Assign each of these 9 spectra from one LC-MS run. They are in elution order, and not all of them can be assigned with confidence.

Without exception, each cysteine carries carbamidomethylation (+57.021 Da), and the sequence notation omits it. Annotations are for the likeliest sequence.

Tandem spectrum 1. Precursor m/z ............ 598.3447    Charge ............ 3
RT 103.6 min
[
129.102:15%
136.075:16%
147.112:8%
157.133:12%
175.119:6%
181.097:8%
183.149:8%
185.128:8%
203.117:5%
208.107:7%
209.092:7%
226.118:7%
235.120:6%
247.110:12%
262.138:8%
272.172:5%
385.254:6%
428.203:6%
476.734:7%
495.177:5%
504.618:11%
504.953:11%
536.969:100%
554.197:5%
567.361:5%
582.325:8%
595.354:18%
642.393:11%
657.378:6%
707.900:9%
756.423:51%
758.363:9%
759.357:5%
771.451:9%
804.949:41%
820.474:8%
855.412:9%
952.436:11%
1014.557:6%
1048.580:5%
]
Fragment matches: 536.969 (y14^3); 756.423 (y13^2); 804.949 (y14^2); 157.133 (a2); 642.393 (y5); 504.953 (y13^3 iso1); 504.618 (y13^3); 707.900 (y12^2); 185.128 (b2); 175.119 (y1); 385.254 (y3); 1014.557 (y8); 657.378 (y11^2); 272.172 (y2)
Possible sequences:
1. IAPPTSLVEKDKELPR: 99%
Bond coverage: 9 of 15; From protein: Splicing factor 45 (RBM17, Q96I25); Location: 175-190

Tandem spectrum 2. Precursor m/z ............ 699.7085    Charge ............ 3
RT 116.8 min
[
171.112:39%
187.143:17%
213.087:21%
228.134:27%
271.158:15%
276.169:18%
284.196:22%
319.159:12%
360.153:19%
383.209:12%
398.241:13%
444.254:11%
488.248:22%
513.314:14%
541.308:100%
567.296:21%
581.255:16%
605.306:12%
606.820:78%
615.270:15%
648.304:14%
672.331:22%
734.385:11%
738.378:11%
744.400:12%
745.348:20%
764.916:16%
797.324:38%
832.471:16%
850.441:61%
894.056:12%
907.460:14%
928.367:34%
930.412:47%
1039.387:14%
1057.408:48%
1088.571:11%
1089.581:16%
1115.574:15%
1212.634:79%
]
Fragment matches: 541.308 (y5); 1212.634 (y11); 606.820 (y11^2); 850.441 (y15^2); 171.112 (b2); 228.134 (int LN); 284.196 (b3); 672.331 (int PPADYK); 488.248 (int PDFK); 567.296 (b11-17^2); 213.087 (int PD); 360.153 (int PDF); 276.169 (y2); 832.471 (y7); 271.158 (y5^2); 1115.574 (y10); 907.460 (y16^2); 398.241 (b4); 744.400 (y13^2); 444.254 (y4)
Possible sequences:
1. VALNPDFKPPADYKPPATR: 99%
Bond coverage: 10 of 18; From protein: Splicing factor 1 (SF1, Q15637); Location: 117-135

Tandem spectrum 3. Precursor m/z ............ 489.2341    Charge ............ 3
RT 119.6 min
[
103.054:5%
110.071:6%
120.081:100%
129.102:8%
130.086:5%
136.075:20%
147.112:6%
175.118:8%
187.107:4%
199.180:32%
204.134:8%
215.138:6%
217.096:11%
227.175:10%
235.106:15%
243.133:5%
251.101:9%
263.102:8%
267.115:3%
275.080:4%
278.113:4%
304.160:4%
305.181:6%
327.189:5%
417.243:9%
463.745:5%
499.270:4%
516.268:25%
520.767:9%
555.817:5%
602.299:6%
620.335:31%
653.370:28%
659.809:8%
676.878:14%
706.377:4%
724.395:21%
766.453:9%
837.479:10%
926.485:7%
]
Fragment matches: 120.081 (imm F); 653.370 (y5); 136.075 (imm Y); 235.106 (a2); 520.767 (y8^2); 766.453 (y6); 417.243 (y3); 175.118 (y1); 263.102 (b2); 659.809 (y10^2); 926.485 (y7); 602.299 (y9^2); 215.138 (int IE-28); 110.071 (imm H); 243.133 (int IE); 463.745 (y7^2); 327.189 (y5^2); 275.080 (int NC); 304.160 (y2); 278.113 (int YN)
Possible sequences:
1. FDYNCIHVIER: 99%
Bond coverage: 9 of 10; From protein: SWI/SNF complex subunit SMARCC1 (SMARCC1, Q92922); Location: 458-468

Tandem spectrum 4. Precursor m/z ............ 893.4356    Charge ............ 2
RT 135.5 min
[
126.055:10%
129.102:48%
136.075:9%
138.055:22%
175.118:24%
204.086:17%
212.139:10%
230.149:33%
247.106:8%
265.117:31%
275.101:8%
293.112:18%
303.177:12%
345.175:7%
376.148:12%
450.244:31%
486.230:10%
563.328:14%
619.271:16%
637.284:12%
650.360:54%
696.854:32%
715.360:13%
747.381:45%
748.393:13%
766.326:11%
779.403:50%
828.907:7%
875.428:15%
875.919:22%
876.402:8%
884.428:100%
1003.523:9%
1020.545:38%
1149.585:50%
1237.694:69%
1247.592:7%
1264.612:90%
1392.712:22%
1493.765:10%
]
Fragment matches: 884.428 (precursor-18^2); 1264.612 (y10); 650.360 (y5); 779.403 (y6); 1149.585 (y9); 747.381 (y12^2); 1020.545 (y8); 230.149 (int TK); 696.854 (y11^2); 450.244 (y3); 265.117 (a2); 175.118 (y1); 1392.712 (y11); 293.112 (b2); 619.271 (b5-18); 563.328 (y4); 637.284 (b5); 303.177 (y2); 376.148 (b3-18); 766.326 (b6); 1493.765 (y12); 212.139 (int TK-18); 136.075 (imm Y); 1003.523 (y8-17); 275.101 (b2-18); 828.907 (y13^2); 345.175 (int TKD); 1247.592 (y10-17)
Possible sequences:
1. EYTKDEQLESLFQR: 99%
Bond coverage: 12 of 13; From protein: Eukaryotic translation initiation factor 2 subunit 1 (EIF2S1, P05198); Location: 120-133

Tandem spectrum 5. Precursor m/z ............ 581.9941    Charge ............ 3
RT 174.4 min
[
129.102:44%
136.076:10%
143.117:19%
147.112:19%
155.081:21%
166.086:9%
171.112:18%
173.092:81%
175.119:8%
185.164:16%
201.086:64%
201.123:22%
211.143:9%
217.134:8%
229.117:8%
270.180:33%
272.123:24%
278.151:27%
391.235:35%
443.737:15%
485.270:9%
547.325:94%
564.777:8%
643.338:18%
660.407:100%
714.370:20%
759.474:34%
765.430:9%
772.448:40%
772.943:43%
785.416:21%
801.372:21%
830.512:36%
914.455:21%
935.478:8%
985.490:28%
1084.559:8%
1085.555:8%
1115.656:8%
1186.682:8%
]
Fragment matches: 660.407 (y6); 547.325 (y5); 173.092 (a2); 201.086 (b2); 129.102 (y1-18); 772.943 (y16^2 iso1); 772.448 (y16^2); 830.512 (y8); 391.235 (y3); 759.474 (y7); 270.180 (int VIG); 985.490 (b11); 278.151 (y2); 272.123 (b3); 914.455 (b10); 801.372 (b9); 147.112 (y1); 143.117 (int GL-28); 171.112 (int GL); 1115.656 (y11); 1186.682 (y12); 1085.555 (b12 iso1); 1084.559 (b12)
Possible sequences:
1. AEAASKADGLAVIGVLMK: 99%
Bond coverage: 12 of 17; From protein: Carbonic anhydrase 1 (CA1, P00915); Location: 133-150

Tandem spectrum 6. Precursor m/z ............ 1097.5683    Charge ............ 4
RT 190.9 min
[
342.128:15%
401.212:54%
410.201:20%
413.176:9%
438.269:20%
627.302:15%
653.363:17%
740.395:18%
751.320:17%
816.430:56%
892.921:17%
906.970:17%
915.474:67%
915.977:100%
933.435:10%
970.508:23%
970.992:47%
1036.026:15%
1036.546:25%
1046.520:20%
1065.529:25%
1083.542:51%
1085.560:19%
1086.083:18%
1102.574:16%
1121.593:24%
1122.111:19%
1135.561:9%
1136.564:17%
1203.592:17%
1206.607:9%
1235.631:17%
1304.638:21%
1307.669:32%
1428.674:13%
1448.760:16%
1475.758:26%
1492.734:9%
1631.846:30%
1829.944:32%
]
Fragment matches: 915.977 (y16^2 iso1); 915.474 (y16^2); 816.430 (y14^2); 401.212 (y3); 1083.542 (b10); 970.992 (y17-17^2); 1829.944 (y16); 1307.669 (y11); 1631.846 (y14); 1065.529 (b10-18); 970.508 (y17-18^2); 438.269 (int QPVL); 410.201 (int SQPP); 740.395 (b7); 653.363 (int PVLQSQ); 906.970 (y16-17^2); 627.302 (b6); 342.128 (int PED); 413.176 (b4-18); 1492.734 (b14); 1206.607 (y10)
Possible sequences:
1. SQSQPVLQSQPPSQPEDLSLAVLQPTPQVTQEQGHLLPER: 60%

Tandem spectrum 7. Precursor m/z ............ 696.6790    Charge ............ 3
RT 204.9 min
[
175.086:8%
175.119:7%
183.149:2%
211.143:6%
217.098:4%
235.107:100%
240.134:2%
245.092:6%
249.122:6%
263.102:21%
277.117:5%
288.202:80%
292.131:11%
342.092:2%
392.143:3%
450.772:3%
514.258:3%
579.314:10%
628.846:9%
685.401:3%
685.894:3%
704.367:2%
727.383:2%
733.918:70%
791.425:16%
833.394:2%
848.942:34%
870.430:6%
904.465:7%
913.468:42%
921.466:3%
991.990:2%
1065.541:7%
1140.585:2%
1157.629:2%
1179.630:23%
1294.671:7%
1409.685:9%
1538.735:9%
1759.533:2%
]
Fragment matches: 235.107 (a2); 288.202 (y2); 733.918 (y12^2); 913.468 (y15^2); 848.942 (y14^2); 263.102 (b2); 791.425 (y13^2); 579.314 (y9^2); 628.846 (y10^2); 1538.735 (b13-18); 175.119 (y1); 904.465 (y15-18^2); 211.143 (int PL); 249.122 (int FE-28); 245.092 (b2-18); 277.117 (int FE); 392.143 (b3); 514.258 (y4-18); 1140.585 (y9-17); 1157.629 (y9); 183.149 (int PL-28)
Possible sequences:
1. DFEDDPLVLNEIREDLR: 99%
Bond coverage: 8 of 16; From protein: 17S U2 SnRNP complex component HTATSF1 (HTATSF1, O43719); Location: 276-292

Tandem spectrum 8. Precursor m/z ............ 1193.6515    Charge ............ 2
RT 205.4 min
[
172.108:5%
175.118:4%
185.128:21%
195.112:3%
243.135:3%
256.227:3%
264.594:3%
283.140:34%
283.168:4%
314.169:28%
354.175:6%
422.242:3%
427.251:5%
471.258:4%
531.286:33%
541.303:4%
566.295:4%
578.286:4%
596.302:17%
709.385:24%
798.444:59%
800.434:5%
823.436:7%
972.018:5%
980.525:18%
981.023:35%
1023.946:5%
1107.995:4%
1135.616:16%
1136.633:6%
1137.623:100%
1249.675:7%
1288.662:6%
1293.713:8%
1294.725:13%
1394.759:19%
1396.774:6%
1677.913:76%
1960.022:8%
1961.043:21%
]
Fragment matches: 1137.623 (y11); 1677.913 (y17); 798.444 (y8); 981.023 (y20^2 iso1); 283.140 (int PGQ); 531.286 (y5); 314.169 (b3); 709.385 (b7); 185.128 (b2); 1394.759 (y14); 980.525 (y20^2); 1293.713 (y13); 1249.675 (b13); 972.018 (y20-17^2); 427.251 (b4); 566.295 (int PGQPSV); 175.118 (y1); 243.135 (int LE)
Possible sequences:
1. ALELPGQPSVTGVPELPGLPSATR: 90%
Bond coverage: 10 of 23; From protein: Protein SON (SON, P18583); Location: 557-580

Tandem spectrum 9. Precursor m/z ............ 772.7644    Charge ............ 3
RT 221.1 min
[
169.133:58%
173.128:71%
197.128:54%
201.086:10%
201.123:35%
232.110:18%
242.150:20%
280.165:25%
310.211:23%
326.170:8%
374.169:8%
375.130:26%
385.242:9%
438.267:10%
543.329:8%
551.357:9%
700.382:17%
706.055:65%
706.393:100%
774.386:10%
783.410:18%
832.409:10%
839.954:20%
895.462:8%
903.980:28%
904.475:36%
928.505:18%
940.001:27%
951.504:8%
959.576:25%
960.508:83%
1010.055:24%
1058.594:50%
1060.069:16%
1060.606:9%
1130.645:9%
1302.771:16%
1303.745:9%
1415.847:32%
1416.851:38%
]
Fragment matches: 706.393 (y18^3 iso1); 960.508 (y8); 173.128 (a2); 706.055 (y18^3); 904.475 (y15^2 iso1); 201.123 (b2); 903.980 (y15^2); 280.165 (b3-18); 1010.055 (y17^2); 310.211 (int IPV); 839.954 (y14^2); 928.505 (b16^2); 783.410 (y13^2); 438.267 (int PVIQ); 832.409 (y7); 551.357 (int PVIQI); 895.462 (y15-17^2)
Possible sequences:
1. SIPVIQIVYETLKDQQEGKK: 90%
Bond coverage: 8 of 19; From protein: ATP-dependent RNA helicase DDX1 (DDX1, Q92499); Location: 57-76

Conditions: Sampled organism(s): Homo sapiens. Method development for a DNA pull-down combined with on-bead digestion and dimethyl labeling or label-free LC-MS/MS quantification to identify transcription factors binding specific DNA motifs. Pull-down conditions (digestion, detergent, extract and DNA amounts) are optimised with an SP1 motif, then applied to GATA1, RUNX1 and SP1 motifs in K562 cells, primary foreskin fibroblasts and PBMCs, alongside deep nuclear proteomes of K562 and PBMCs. Conditions of this sample: strain: K562; treatment: none (nuclear proteome); extract: nuclear extract, FASP digest; method: label-free, UPS2 spike-in. Fragmentation | HCD.